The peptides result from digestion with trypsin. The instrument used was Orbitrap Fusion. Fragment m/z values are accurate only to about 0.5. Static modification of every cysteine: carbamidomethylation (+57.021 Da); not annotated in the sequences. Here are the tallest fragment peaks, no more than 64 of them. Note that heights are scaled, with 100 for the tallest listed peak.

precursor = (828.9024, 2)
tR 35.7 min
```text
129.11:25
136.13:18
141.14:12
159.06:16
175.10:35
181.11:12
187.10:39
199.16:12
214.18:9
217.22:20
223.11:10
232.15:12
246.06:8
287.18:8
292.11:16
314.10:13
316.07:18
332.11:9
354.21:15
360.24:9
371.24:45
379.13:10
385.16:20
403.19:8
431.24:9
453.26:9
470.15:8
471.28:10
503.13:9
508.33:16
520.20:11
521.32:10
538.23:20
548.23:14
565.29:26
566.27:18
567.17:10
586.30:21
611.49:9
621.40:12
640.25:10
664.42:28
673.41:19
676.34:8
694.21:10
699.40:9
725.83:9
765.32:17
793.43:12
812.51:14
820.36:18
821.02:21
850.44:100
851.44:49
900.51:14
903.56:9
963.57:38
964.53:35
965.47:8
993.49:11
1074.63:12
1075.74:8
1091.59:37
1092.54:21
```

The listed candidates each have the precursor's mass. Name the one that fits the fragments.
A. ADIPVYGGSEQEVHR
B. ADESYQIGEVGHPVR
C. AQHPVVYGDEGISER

(B)

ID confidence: 0.99
Peak assignments: imm. Y (136.13); a(2) (159.06); y(1) (175.10); b(2) (187.10); b(3) (316.07); y(3)-NH3 (354.21); y(3) (371.24); b(4)-H2O (385.16); b(4) (403.19); y(4) (508.33); a(5) (538.23); b(5)-H2O (548.23); y(5) (565.29); b(5) (566.27); y(6) (664.42); b(6)-H2O (676.34); b(6) (694.21); y(7) (793.43); y(8) (850.44); y(8) M+1 (851.44); y(9) (963.57); b(9) (993.49); y(10) (1091.59)